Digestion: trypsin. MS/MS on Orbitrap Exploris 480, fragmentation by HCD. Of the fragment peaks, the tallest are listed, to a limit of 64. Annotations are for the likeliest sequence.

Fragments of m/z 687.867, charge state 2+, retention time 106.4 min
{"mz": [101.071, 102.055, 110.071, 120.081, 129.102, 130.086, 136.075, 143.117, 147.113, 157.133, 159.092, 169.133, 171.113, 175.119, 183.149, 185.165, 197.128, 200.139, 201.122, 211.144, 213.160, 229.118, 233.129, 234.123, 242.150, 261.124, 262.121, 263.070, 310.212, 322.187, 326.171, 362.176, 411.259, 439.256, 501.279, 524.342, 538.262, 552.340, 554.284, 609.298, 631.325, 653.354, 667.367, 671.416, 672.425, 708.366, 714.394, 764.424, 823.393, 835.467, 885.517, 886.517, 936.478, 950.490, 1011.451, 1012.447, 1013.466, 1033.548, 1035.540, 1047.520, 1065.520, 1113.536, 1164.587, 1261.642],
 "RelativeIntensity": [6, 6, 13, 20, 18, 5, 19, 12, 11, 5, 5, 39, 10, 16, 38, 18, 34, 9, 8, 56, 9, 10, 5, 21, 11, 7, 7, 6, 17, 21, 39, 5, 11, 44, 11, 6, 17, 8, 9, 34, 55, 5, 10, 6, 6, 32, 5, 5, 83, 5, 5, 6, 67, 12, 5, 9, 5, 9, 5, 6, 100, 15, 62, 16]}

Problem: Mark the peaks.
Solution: 175.119: y1 +R, 322.187: y2 +F, 538.262: y4 +SE, 609.298: y5 +A, 708.366: y6 +V, 823.393: y7 +D, 936.478: y8 +I, 1065.520: y9 +E, 1164.587: y10 +V, 1261.642: y11 +P, 631.325: y11^2, 211.144: b2 +LP, 310.212: b3 +V, 439.256: b4 +E, 552.340: b5 +I, 667.367: b6 +D, 1047.520: y9-H2O, 1035.540: b10-H2O, 183.149: a2, 411.259: a4, 524.342: a5, 143.117: int. VA-CO, 169.133: int. PV-CO, 171.113: int. VA, 197.128: int. PV, 201.122: int. VE-CO, 229.118: int. VE, 326.171: int. PVE, 554.284: int. PVEID, 653.354: int. PVEIDV, 102.055: imm. E, 120.081: imm. F

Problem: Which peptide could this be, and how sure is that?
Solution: LPVEIDVASEFR
Match probability: 99%

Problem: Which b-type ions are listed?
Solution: b2, b3, b4, b5 and b6.